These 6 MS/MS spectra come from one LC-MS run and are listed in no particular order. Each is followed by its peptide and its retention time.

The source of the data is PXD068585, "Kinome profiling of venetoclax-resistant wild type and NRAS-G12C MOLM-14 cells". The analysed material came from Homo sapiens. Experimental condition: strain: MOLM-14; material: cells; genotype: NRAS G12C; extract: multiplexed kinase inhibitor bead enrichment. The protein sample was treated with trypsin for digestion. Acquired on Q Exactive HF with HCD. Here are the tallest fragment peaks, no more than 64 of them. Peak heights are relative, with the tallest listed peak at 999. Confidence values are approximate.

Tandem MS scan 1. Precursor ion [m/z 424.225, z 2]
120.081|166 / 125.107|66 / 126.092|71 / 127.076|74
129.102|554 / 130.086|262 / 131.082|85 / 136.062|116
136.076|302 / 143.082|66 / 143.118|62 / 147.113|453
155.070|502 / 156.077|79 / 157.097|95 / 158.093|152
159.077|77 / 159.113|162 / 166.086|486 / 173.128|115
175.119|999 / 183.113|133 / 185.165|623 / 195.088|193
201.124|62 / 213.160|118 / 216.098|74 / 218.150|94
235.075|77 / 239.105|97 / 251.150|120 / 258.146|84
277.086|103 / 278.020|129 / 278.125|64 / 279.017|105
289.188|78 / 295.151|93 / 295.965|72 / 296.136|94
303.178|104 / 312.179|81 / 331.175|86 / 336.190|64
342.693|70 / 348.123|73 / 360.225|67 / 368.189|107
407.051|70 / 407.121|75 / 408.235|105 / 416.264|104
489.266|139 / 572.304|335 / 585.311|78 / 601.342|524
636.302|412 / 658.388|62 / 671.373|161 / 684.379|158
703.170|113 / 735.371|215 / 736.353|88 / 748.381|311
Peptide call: VM(ox)GQLQR
Assignment confidence: 98%
Interpreted peaks: 175.12 is y1; 303.18 is y2; 416.26 is y3; 601.34 is y5; 748.38 is y6; 158.09 is y1-NH3; 684.38 is y6-CH4SO; 183.11 is b2-CH4SO
RT: 15.2 min

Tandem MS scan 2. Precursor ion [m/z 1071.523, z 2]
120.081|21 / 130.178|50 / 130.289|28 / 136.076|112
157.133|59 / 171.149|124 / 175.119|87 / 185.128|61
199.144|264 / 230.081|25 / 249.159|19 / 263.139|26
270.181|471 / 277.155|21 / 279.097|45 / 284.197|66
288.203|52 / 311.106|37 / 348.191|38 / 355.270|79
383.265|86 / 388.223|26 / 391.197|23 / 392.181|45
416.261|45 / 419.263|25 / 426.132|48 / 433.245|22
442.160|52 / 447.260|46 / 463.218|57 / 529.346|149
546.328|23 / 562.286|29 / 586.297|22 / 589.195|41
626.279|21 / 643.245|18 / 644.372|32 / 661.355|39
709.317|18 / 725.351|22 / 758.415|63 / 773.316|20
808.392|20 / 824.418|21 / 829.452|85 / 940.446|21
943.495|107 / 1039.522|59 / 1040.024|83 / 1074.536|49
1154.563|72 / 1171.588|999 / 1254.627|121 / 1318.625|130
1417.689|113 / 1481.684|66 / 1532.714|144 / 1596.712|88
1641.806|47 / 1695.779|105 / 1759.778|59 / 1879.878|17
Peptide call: VVALYDYM(ox)PMNANDLQLR
Assignment confidence: 99%
Interpreted peaks: 175.12 is y1; 288.20 is y2; 416.26 is y3; 529.35 is y4; 644.37 is y5; 758.42 is y6; 829.45 is y7; 943.50 is y8; 1074.54 is y9; 1171.59 is y10; 586.30 is y10++; 1318.63 is y11; 1481.68 is y12; 1596.71 is y13; 1759.78 is y14; 199.14 is b2; 270.18 is b3; 383.27 is b4; 546.33 is b5; 661.36 is b6; 824.42 is b7; 1154.56 is y10-NH3; 1254.63 is y11-CH4SO; 1417.69 is y12-CH4SO; 1532.71 is y13-CH4SO; 1695.78 is y14-CH4SO; 171.15 is a2; 355.27 is a4; 1039.52 is parent-CH4SO++; 157.13 is internal AL-CO; 185.13 is internal AL; 249.16 is internal LY-CO; 277.16 is internal LY; 279.10 is internal YD; 284.20 is internal VAL; 311.11 is internal YM(ox); 348.19 is internal ALY; 392.18 is internal LYD; 426.13 is internal DYM(ox); 442.16 is internal YDY; 447.26 is internal VALY; 463.22 is internal ALYD; 589.20 is internal YDYM(ox); 136.08 is imm Y; 1040.02 is parent-CH4SO++ isotope
RT: 116.6 min

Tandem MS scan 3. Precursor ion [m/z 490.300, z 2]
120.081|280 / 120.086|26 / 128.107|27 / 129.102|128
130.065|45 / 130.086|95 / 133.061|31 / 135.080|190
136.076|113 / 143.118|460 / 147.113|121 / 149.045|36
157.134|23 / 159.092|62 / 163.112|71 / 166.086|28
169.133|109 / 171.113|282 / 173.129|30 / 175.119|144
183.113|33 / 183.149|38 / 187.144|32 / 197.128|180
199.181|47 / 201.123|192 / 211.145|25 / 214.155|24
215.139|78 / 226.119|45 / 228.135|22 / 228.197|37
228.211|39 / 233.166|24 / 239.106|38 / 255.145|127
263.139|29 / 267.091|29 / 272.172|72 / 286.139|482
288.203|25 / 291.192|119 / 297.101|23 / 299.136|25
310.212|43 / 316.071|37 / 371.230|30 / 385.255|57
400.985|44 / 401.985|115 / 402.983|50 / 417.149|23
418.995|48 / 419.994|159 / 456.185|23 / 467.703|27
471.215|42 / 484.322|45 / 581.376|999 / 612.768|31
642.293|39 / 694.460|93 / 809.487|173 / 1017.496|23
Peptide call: GIDIPVLPR
Assignment confidence: 99%
Interpreted peaks: 175.12 is y1; 272.17 is y2; 385.26 is y3; 484.32 is y4; 581.38 is y5; 291.19 is y5++; 694.46 is y6; 809.49 is y7; 171.11 is b2; 286.14 is b3; 255.15 is y2-NH3; 143.12 is a2; 169.13 is internal PV-CO; 183.15 is internal IP-CO; 197.13 is internal PV; 211.15 is internal IP; 310.21 is internal IPV
RT: 103.7 min

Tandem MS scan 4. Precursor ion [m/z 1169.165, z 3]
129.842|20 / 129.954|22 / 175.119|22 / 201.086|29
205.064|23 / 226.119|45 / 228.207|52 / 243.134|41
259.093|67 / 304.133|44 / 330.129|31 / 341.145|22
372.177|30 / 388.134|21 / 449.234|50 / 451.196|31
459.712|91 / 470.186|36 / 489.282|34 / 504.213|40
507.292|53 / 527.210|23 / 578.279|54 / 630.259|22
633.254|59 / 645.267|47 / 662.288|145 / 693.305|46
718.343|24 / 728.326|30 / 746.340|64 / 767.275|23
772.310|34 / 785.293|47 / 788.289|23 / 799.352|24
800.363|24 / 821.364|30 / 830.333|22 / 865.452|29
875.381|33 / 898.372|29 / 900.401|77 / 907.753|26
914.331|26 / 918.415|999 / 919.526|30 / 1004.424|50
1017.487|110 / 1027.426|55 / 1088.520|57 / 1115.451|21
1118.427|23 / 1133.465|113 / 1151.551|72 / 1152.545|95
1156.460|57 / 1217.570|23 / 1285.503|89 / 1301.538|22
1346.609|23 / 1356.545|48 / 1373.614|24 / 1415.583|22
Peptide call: GM(ox)VAEEIEEEPAAGDDEELEEEAVPQDESSQK
Assignment confidence: 99%
Interpreted peaks: 449.23 is y4; 578.28 is y5; 693.31 is y6; 821.36 is y7; 918.42 is y8; 459.71 is y8++; 1017.49 is y9; 1088.52 is y10; 1217.57 is y11; 1346.61 is y12; 205.06 is b2; 304.13 is b3; 504.21 is b5; 633.25 is b6; 746.34 is b7; 875.38 is b8; 1004.42 is b9; 1133.47 is b10; 900.40 is y8-H2O; 451.20 is y8-NH3++; 728.33 is b7-H2O; 1115.45 is b10-H2O; 718.34 is a7; 201.09 is internal AE; 226.12 is internal PQ; 243.13 is internal EI; 259.09 is internal EE; 330.13 is internal AEE; 341.15 is internal PQD; 372.18 is internal EEI; 388.13 is internal EEE; 470.19 is internal PQDE; 527.21 is internal PAAGDD
RT: 99.0 min

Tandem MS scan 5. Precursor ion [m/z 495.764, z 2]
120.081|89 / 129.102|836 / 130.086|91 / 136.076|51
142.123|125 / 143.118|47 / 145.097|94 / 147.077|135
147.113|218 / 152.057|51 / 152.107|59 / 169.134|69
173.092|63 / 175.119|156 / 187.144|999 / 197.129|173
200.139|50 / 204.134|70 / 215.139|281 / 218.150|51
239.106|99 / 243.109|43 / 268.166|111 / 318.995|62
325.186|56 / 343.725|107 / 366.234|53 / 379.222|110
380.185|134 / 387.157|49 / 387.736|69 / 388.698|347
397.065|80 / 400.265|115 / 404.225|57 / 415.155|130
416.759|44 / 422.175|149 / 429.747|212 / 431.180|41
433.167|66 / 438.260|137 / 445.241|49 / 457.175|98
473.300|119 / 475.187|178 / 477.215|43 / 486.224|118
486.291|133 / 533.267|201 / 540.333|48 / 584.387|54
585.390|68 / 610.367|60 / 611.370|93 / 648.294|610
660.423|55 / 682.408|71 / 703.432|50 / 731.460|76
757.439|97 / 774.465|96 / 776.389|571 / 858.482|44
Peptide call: TLKDEQTR
Assignment confidence: 99%
Interpreted peaks: 175.12 is y1; 404.23 is y3; 533.27 is y4; 648.29 is y5; 776.39 is y6; 388.70 is y6++; 445.24 is y7++; 215.14 is b2; 380.19 is y6-NH3++; 197.13 is b2-H2O; 187.14 is a2
RT: 6.0 min

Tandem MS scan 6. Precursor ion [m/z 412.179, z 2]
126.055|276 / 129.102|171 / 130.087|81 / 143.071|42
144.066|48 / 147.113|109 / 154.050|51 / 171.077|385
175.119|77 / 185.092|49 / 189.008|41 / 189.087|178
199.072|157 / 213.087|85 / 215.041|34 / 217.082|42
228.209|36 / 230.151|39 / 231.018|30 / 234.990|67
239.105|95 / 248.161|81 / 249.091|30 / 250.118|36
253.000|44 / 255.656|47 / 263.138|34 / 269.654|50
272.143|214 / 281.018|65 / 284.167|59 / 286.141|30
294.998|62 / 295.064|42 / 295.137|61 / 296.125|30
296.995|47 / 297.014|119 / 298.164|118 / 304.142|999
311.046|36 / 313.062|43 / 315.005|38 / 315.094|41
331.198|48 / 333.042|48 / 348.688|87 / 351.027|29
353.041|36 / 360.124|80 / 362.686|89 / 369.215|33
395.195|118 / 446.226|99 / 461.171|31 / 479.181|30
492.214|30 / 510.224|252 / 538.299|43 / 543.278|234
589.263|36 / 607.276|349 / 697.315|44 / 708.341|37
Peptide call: ESPDM(ox)TK
Assignment confidence: 99%
Interpreted peaks: 147.11 is y1; 248.16 is y2; 395.20 is y3; 510.22 is y4; 607.28 is y5; 304.14 is y5++; 217.08 is b2; 129.10 is y1-H2O; 130.09 is y1-NH3; 230.15 is y2-H2O; 331.20 is y3-CH4SO; 446.23 is y4-CH4SO; 492.21 is y4-H2O; 543.28 is y5-CH4SO; 589.26 is y5-H2O; 272.14 is y5-CH4SO++; 295.14 is y5-H2O++; 199.07 is b2-H2O; 296.13 is b3-H2O; 189.09 is a2; 286.14 is a3; 185.09 is internal SP; 213.09 is internal PD; 249.09 is internal M(ox)T; 360.12 is internal PDM(ox); 461.17 is internal PDM(ox)T
RT: 3.8 min